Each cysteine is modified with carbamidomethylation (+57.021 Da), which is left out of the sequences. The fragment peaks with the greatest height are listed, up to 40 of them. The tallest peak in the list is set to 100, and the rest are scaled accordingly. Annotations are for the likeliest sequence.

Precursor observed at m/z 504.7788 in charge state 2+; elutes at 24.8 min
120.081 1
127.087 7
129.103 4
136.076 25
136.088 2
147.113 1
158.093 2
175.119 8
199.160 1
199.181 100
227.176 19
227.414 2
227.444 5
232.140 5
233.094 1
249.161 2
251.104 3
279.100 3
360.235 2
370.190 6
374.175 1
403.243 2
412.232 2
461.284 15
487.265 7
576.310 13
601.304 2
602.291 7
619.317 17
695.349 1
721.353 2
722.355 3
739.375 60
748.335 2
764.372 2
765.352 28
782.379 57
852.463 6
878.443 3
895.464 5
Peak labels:
175.12: y1 +R
232.14: y2 +G
403.24: y3 +K(+43.01)
619.32: y5 +DT
782.38: y6 +Y
895.46: y7 +I
227.18: b2 +LI
158.09: y1-NH3
601.30: y5-H2O
602.29: y5-NH3
764.37: y6-H2O
765.35: y6-NH3
878.44: y7-NH3
199.18: a2
251.10: YD-CO internal
279.10: YD internal
136.08: Y immonium
Possible sequences:
* LIYDTK(+43.01)GR	speculative, 35%
* something unlisted	fair, 65%
Precursor neutral mass: 1007.543 Da

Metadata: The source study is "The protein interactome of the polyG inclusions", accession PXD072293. Origin (species): Homo sapiens. Conditions of this sample: strain: HEK293T; material: cells; genotype: nuclear polyG-EGFP overexpression; treatment: transfection with polyG-EGFP plasmid; time: 48 hours post transfection; extract: purified sarcosyl-insoluble inclusion fraction. Digestion was done with trypsin. Mass spectrometer: timsTOF Pro. Fragmentation method: HCD.